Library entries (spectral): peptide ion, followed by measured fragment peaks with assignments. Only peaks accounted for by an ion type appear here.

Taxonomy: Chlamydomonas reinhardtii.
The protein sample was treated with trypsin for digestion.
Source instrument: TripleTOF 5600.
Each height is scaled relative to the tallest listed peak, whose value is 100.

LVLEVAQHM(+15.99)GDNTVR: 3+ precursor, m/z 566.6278
185.16 88 a2
213.16 75 b2
326.24 12 b3
337.16 12 internal AQH
413.24 12 internal LEVA
441.21 12 y8-CH4SO^2+
473.22 12 y8^2+
489.28 12 y4
528.74 12 y9-NH3^2+
572.77 12 y10^2+
573.27 12 y10^2+ isotope
622.29 12 y11^2+
661.33 25 y6
677.82 12 y12-H2O^2+
686.81 12 y12^2+
743.36 100 y13^2+
808.37 25 y7
881.42 12 y8-CH4SO
945.42 37 y8
1144.50 12 y10
Reliability: high, 99%